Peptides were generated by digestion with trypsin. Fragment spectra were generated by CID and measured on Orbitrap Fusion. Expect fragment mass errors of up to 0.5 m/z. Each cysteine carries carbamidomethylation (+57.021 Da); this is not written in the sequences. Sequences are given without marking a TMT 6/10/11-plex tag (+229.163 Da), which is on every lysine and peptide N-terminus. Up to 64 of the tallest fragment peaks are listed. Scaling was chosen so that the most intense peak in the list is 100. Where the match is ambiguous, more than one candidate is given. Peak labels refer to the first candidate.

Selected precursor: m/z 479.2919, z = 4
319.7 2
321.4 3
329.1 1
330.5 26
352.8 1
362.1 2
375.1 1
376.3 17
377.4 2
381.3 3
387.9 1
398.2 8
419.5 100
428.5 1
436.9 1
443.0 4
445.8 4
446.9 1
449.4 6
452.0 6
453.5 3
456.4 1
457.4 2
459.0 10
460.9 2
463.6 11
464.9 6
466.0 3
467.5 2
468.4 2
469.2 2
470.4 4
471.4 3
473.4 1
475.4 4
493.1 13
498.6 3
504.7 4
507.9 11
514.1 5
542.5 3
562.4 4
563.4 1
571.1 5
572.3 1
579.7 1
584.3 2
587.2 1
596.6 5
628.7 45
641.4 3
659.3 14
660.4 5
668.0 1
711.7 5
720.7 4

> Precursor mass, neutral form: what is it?
(m/z − 1.00728) × 4 = 1913.138 Da.

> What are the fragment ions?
{"y4++": 330.5, "y1": 376.3, "y1 M+1": 377.4, "b7+++": 419.5, "y2": 475.4, "b4++": 493.1, "y3": 562.4, "y3 M+1": 563.4, "b7++": 628.7, "y4": 659.3, "y4 M+1": 660.4}

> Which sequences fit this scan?
KM(ox)LHVGDPSVK (almost certain, 99%)

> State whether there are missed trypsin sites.
Missed cleavages: 1; C-terminal to K1.

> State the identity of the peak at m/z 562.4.
m/z 562.4 is y3: the last 3 residues (SVK), charge 1+.